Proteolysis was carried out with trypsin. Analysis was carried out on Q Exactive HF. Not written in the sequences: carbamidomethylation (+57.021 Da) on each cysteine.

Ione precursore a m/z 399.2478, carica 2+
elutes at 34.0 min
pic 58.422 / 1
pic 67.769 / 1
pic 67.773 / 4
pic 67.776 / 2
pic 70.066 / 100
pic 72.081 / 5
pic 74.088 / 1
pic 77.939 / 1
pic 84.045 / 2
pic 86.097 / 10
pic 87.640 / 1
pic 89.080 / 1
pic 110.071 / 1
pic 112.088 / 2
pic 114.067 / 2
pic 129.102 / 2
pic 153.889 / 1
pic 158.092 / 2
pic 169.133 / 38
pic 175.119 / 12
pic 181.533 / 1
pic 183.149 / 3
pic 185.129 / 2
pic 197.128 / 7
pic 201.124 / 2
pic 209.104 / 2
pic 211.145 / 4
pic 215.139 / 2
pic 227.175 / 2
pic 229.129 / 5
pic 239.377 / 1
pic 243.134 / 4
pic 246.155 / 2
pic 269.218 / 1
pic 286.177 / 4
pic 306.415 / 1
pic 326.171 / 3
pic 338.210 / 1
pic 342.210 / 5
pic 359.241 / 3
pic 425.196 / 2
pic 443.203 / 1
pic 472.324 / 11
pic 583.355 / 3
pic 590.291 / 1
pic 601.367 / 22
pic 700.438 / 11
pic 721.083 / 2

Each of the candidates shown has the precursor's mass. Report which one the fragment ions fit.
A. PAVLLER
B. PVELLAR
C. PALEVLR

Candidate B. Matching b and y ions: 2 for A, 8 for B and 2 for C.

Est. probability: 0.99
Peaks accounted for: 175.119 = y1, 246.155 = y2, 359.241 = y3, 472.324 = y4, 601.367 = y5, 700.438 = y6, 197.128 = b2, 326.171 = b3, 158.092 = y1-NH3, 229.129 = y2-NH3, 342.210 = y3-NH3, 583.355 = y5-H2O, 169.133 = a2, 185.129 = internal LA, 215.139 = internal EL-CO, 227.175 = internal LL, 243.134 = internal EL, 70.066 = immonium P, 72.081 = immonium V, 84.045 = immonium E-H2O, 86.097 = immonium L/I, 112.088 = immonium R-NH3